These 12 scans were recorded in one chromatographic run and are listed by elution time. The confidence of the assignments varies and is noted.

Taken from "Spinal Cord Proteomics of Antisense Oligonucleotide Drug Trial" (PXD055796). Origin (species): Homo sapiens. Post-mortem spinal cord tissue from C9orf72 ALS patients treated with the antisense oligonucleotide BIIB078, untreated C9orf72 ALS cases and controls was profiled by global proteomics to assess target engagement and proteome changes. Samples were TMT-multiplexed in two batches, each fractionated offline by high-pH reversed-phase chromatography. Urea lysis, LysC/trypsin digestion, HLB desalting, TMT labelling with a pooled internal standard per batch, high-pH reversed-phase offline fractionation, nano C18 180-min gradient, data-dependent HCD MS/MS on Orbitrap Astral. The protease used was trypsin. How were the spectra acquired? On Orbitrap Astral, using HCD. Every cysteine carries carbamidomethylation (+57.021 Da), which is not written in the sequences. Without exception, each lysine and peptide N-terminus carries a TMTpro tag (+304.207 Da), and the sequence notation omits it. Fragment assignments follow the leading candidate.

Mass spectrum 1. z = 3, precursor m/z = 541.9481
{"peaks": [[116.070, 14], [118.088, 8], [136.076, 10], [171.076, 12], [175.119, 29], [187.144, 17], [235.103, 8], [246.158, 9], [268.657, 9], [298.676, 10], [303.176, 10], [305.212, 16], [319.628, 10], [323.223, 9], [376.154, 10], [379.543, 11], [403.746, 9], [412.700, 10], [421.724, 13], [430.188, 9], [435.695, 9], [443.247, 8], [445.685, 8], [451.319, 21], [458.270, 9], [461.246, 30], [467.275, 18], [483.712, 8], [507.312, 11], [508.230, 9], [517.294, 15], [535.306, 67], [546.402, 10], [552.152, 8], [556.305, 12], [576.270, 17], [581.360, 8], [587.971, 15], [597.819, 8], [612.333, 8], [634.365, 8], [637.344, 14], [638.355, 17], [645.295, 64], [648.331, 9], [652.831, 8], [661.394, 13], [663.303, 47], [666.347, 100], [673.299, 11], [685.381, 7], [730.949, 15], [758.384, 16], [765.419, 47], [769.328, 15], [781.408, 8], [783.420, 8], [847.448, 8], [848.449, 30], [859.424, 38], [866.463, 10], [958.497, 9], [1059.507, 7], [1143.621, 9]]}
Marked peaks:
y1 +R: 175.119
y2 +Q: 303.176
y4 +AS: 461.246
y5 +D: 576.270
y6 +S(-h2o): 645.295
y7 +I: 758.384
y8 +T: 859.424
y9 +V: 958.497
b2 +TE: 535.306
b3 +M: 666.347
b4 +V: 765.419
b5 +T: 866.463
b2-H2O: 517.294
b3-H2O: 648.331
b5-H2O: 848.449
a2: 507.312
a3: 638.355
tag ion: 305.212
Leading candidate: TEMVTIS(-h2o)DASQR
How sure: 80%

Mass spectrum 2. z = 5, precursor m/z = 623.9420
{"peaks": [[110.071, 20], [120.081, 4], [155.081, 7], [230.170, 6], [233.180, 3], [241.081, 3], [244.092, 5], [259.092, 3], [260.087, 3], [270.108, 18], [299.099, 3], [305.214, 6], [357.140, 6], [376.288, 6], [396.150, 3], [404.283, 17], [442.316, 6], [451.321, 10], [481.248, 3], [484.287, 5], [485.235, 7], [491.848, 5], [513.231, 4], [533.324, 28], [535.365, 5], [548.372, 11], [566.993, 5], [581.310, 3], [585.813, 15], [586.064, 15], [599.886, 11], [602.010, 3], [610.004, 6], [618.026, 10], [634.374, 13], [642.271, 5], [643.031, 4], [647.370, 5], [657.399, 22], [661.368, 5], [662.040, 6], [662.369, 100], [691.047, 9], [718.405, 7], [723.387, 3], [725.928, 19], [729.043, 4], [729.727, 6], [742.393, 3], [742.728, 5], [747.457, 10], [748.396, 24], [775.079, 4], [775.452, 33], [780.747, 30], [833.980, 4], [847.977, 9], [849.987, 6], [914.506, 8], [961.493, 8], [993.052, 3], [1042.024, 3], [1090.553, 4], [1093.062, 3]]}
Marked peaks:
y1 +K: 451.321
y2 2+ +K: 442.316
y3 2+ +V: 491.848
y4 2+ +S: 535.365
y5 2+ +E: 599.886
y6 2+ +D: 657.399
y7 2+ +H: 725.928
y7 3+: 484.287
y9 2+ +FT: 849.987
y9 3+: 566.993
y10 2+ +E: 914.506
y10 3+: 610.004
y11 3+ +V: 643.031
y12 3+ +G: 662.040
y13 3+ +S: 691.047
y15 3+ +GD: 748.396
y16 3+ +P: 780.747
b1 +V: 404.283
b2 +E: 533.324
b3 +E: 662.369
b4 +L: 775.452
a1: 376.288
a3: 634.374
a4: 747.457
internal PG: 155.081
internal EE-H2O: 241.081
internal EE: 259.092
internal GDS: 260.087
internal PGD: 270.108
internal PGDS: 357.140
internal PGDSGV: 513.231
immonium H: 110.071
immonium F: 120.081
tag ion: 305.214
Leading candidate: VEELPGDSGVEFTHDESVKK with an M+1 precursor
How sure: 99%
Modifications: only the fixed ones
Calculated mass: 3113.6702 Da
Explained intensity: 73%
Protein: F-box only protein 2 (FBXO2, Q9UK22)

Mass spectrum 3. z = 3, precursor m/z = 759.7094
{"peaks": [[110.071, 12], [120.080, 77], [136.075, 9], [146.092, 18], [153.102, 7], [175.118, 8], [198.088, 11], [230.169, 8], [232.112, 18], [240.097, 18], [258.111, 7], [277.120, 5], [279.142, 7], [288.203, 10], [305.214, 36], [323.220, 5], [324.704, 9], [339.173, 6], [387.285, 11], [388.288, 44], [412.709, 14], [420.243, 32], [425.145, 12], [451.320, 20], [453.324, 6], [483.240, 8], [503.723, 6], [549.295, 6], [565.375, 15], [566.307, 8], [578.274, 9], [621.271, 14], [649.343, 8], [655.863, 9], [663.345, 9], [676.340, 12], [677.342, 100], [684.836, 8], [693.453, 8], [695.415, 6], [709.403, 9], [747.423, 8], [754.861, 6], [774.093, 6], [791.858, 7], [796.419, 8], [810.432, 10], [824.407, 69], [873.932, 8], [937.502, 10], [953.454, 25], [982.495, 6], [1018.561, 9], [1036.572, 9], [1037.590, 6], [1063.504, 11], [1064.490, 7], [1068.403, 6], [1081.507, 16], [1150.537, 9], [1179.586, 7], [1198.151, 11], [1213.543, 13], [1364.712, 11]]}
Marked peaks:
y1 +K: 451.320
y3 +FN(-nh3): 695.415
y5 +QN: 937.502
y6 +V: 1036.572
b1 +D: 420.243
b2 +E: 549.295
b3 +Q: 677.342
b4 +F: 824.407
b5 +E: 953.454
b6 +Q: 1081.507
y7-NH3: 1179.586
b6-H2O: 1063.504
b6-NH3: 1064.490
a3: 649.343
a4: 796.419
internal FE: 277.120
immonium F: 120.080
tag ion: 305.214
Leading candidate: DEQFEQCVQNFN(-nh3)K
How sure: 65%
Close rivals: DEQFEQCVQN(-nh3)FNK, probability 5%
The fragments leave the site open.

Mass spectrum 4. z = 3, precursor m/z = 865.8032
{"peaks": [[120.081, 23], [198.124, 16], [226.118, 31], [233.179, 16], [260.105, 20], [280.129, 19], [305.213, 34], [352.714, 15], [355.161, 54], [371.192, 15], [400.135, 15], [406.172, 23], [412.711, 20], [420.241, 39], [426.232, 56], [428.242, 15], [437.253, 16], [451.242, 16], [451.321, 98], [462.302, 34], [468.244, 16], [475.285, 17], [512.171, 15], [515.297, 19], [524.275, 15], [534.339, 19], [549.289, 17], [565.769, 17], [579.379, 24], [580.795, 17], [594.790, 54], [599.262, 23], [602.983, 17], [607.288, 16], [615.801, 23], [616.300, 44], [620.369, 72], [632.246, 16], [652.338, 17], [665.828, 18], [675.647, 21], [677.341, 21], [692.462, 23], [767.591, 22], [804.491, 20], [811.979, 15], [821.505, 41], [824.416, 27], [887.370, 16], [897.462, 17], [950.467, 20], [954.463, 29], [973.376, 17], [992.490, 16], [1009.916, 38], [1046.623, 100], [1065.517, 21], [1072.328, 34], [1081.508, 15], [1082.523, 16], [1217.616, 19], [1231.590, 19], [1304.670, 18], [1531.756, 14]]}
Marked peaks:
y1 +K: 451.321
y2 +Q: 579.379
y3 +L: 692.462
y4 +E: 821.505
y5 2+ +Q: 475.285
y6 +P: 1046.623
y6-NH3 2+: 515.297
b6-NH3 2+: 451.242
b8-H2O 2+: 565.769
b9-H2O: 1231.590
b9-H2O 2+: 616.300
b10-H2O 2+: 665.828
b12-NH3: 1531.756
internal PQE: 355.161
internal QEL: 371.192
internal LSPQ: 426.232
internal PQEL: 468.244
tag ion: 305.213
Leading candidate: RASPN(deam)SDDTVLSPQELQK with an M+1 precursor
How sure: 50%

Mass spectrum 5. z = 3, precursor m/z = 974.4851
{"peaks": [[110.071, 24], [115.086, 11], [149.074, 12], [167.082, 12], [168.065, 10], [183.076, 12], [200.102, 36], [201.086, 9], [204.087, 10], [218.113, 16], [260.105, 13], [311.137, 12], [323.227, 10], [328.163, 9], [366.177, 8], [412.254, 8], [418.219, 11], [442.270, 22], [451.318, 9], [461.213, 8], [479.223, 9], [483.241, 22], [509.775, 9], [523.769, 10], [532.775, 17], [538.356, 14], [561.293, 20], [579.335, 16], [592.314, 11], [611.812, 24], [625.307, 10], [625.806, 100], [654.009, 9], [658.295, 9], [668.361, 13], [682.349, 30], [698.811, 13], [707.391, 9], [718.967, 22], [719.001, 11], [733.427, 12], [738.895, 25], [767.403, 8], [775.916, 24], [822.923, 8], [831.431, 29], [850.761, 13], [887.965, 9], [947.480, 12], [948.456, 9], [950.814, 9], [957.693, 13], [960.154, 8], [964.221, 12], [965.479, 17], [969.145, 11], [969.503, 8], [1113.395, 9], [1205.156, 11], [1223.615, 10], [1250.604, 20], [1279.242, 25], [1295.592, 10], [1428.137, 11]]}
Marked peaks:
y2 +QA: 218.113
b1 +H: 442.270
b2 +H: 579.335
b3 +Q: 707.391
b5 +EE: 965.479
b5 2+: 483.241
b6 2+ +V: 532.775
b7 2+ +G: 561.293
b8 +E: 1250.604
b8 2+: 625.806
b9 2+ +L: 682.349
b10 2+ +L: 738.895
b11 2+ +G: 767.403
b12 2+ +Q: 831.431
b13 2+ +I: 887.965
y2-H2O: 200.102
y2-NH3: 201.086
b5-H2O: 947.480
b5-NH3: 948.456
b6-H2O 2+: 523.769
b12-NH3 2+: 822.923
internal QM: 260.105
internal QAQ: 328.163
internal LLGQ: 412.254
immonium H: 110.071
Leading candidate: HHQEEVGELLGQIQGSGAAQAQMQA
How sure: 99%
Modifications: only the fixed ones
Calculated mass: 2920.4422 Da
Explained intensity: 52%
Protein: Neurofilament heavy polypeptide (NEFH, P12036)
Cleavage: one end was not made by the enzyme

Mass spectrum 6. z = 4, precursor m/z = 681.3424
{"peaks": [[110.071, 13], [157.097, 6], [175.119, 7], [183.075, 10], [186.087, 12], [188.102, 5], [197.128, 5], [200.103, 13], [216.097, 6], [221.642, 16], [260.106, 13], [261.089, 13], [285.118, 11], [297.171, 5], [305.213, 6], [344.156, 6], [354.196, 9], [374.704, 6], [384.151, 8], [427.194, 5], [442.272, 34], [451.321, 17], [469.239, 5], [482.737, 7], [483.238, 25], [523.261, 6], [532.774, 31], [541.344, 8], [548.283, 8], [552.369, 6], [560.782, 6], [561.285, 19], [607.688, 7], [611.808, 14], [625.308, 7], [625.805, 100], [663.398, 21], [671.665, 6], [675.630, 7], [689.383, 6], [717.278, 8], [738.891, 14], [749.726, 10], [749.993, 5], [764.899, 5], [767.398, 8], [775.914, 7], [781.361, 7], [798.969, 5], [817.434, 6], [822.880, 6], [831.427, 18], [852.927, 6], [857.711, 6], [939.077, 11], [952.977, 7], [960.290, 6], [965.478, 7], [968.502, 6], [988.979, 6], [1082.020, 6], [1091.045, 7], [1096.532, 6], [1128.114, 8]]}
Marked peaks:
b1 +H: 442.272
b1 2+: 221.642
b3 2+ +HQ: 354.196
b5 +EE: 965.478
b5 2+: 483.238
b6 2+ +V: 532.774
b7 2+ +G: 561.285
b8 2+ +E: 625.805
b10 2+ +LL: 738.891
b11 2+ +G: 767.398
b12 2+ +Q: 831.427
y2-H2O: 260.106
y2-NH3: 261.089
b3-H2O: 689.383
internal VG: 157.097
internal GQ: 186.087
internal AQ: 200.103
internal SGA: 216.097
immonium H: 110.071
tag ion: 305.213
Leading candidate: HHQEEVGELLGQIQGSGAAQAQM
How sure: 90%
Modifications: only the fixed ones
Calculated mass: 2721.3465 Da
Explained intensity: 53%
Protein: Neurofilament heavy polypeptide (NEFH, P12036)
Cleavage: one end was not made by the enzyme

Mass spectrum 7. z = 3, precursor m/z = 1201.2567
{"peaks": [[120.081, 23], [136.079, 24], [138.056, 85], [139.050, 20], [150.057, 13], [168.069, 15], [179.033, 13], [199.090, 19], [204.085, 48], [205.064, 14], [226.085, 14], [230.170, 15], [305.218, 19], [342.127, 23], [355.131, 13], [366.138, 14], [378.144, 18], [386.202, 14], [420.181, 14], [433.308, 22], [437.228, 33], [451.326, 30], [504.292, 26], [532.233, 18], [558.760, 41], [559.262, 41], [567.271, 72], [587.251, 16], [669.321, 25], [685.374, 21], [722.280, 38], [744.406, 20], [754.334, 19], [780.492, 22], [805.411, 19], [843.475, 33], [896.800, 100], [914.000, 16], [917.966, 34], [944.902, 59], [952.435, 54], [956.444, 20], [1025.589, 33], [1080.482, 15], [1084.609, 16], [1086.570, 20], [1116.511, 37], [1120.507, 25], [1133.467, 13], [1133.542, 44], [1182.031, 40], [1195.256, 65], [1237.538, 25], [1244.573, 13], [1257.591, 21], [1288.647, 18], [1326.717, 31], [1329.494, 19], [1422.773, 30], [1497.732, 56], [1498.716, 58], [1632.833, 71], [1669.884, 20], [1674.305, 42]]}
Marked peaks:
y1 +K: 451.326
y4 +NMF: 843.475
y6 +QL: 1084.609
y8 +NQ: 1326.717
y11 +ETI: 1669.884
b4 2+: 386.202
b7 +EES: 1116.511
b7 2+: 558.760
b8 +Q: 1244.573
b11 +GPV: 1497.732
y1-H2O: 433.308
y9-NH3: 1422.773
precursor-NH3 3+: 1195.256
immonium F: 120.081
b7 2+ 13C: 559.262
Leading candidate: AEEHEESQGPVGM(ox)ETETINQQLNMFK with an M+1 precursor
How sure: 50%
Close rivals: AEEHEESQGP(ox)VGMETETINQQLNMFK with an M+1 precursor, probability 5%
The fragments leave the site open.

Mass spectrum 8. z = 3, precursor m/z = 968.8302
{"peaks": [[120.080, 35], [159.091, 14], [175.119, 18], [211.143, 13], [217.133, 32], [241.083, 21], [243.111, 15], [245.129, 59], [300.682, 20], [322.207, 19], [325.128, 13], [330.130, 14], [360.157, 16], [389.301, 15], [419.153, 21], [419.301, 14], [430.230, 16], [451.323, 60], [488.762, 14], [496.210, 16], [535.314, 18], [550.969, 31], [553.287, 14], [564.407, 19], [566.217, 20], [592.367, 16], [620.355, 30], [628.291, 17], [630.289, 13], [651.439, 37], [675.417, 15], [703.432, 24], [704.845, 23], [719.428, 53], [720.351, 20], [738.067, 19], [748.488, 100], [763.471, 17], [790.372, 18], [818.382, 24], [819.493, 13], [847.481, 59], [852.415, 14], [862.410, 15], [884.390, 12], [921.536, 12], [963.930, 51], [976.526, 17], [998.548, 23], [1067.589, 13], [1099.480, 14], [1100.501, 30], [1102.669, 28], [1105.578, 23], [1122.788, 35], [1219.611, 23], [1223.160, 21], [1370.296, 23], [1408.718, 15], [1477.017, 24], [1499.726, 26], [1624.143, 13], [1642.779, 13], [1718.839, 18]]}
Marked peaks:
y1 +K: 451.323
y2 +L: 564.407
y3 +S: 651.439
y4 +P: 748.488
b3 +ESV: 620.355
b4 +V: 719.428
b5 +Q: 847.481
b6 +E: 976.526
b7 +E: 1105.578
b8 +N: 1219.611
y7-H2O: 1102.669
a3: 592.367
a5: 819.493
immonium F: 120.080
Leading candidate: ESVVQEENSFSEN(deam)QPFPSLK
How sure: 70%
Close rivals: ESVVQEENSFSENQ(deam)PFPSLK, probability 10%
Protein: Glycerophosphocholine phosphodiesterase GPCPD1 (GPCPD1, Q9NPB8)

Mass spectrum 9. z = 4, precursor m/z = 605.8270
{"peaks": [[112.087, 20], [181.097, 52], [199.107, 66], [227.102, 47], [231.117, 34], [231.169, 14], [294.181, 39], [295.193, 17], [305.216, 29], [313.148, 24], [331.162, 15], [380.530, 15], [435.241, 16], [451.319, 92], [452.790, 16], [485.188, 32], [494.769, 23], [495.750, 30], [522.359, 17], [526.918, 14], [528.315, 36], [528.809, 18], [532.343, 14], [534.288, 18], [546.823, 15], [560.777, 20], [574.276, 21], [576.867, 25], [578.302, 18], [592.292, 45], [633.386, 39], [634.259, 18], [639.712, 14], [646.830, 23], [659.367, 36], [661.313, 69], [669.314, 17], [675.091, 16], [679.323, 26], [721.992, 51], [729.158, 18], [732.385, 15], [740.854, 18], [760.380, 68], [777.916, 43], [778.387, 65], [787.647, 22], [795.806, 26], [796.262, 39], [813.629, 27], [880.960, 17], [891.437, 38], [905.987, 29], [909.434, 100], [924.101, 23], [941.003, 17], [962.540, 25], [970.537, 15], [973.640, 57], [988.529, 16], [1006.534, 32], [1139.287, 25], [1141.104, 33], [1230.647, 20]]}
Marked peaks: no ion series assigned
Leading candidate: unassigned

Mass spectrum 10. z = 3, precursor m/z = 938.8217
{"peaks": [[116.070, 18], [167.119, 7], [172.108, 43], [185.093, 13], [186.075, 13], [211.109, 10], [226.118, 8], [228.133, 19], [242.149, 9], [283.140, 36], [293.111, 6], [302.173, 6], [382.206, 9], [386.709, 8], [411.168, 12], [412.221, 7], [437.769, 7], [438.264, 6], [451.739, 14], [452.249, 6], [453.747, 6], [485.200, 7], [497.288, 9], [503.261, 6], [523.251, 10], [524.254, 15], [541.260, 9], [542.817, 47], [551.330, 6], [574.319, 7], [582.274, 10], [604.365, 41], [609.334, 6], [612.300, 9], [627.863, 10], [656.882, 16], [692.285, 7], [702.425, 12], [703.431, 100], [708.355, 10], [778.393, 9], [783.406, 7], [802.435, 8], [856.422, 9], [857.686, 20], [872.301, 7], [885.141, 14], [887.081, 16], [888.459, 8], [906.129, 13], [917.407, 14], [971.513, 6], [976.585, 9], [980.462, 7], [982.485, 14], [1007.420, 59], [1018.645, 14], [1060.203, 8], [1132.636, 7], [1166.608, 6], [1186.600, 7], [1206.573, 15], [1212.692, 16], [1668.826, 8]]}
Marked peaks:
y1 +P: 116.070
b3 +AID: 604.365
b4 +V: 703.431
b9: 1212.692
y2-H2O: 226.118
Leading candidate: AIDVPGQVQVYELQPSNLEADQP
How sure: 60%

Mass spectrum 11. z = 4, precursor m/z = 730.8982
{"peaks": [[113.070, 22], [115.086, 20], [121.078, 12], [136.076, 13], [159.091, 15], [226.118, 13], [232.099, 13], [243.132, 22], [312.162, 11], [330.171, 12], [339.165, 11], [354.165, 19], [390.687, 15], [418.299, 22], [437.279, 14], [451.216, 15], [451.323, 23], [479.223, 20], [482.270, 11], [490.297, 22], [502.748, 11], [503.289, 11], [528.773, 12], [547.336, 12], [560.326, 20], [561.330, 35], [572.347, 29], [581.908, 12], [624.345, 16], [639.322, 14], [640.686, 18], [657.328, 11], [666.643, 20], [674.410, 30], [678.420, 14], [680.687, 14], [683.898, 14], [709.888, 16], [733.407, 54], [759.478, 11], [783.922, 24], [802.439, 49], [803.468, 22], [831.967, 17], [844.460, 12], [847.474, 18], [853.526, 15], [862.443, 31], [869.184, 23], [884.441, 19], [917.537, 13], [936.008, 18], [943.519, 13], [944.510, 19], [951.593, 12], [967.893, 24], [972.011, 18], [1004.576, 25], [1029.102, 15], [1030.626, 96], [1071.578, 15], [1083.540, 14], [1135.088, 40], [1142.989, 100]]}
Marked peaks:
y1 +K: 451.323
y5: 917.537
y6 +S: 1004.576
b2 +NA: 490.297
b3 +A: 561.330
b4 +L: 674.410
b5 +E: 803.468
b12 2+: 844.460
y14-NH3 2+: 972.011
Leading candidate: NAALERVEELEENISHLSEK with an M+2 precursor
How sure: 70%

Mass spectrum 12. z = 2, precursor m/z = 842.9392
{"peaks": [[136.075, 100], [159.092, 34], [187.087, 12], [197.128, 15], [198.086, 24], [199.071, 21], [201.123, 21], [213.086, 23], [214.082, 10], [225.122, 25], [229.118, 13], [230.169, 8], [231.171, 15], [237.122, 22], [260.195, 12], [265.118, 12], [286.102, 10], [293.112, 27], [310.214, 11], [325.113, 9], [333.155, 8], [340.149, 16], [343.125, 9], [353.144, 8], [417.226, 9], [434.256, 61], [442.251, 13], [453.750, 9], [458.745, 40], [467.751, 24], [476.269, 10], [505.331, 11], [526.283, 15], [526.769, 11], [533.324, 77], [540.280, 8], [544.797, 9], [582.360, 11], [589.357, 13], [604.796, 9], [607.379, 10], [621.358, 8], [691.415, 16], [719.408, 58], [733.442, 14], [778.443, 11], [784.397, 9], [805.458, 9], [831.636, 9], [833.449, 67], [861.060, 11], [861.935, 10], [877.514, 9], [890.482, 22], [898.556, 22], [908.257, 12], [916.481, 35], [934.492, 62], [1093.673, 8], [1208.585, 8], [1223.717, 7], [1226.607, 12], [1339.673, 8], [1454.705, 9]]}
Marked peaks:
y2 +LV: 231.171
b1 +E: 434.256
b2 +V: 533.324
b3 +W: 719.408
b4 +N: 833.449
b5 +T: 934.492
b7 +YE: 1226.607
b8 +L: 1339.673
b9 +D: 1454.705
b5-H2O: 916.481
b7-H2O: 1208.585
a2: 505.331
a3: 691.415
internal LD-CO: 201.123
internal LD: 229.118
internal TY-CO: 237.122
internal TY: 265.118
internal YE: 293.112
immonium Y: 136.075
immonium W: 159.092
Leading candidate: EVWNTYELDLV
How sure: 99%
Modifications: only the fixed ones
Calculated mass: 1683.8680 Da
Explained intensity: 54%
Protein: Cytoplasmic dynein 1 heavy chain 1 (DYNC1H1, Q14204)
Cleavage: one end was not made by the enzyme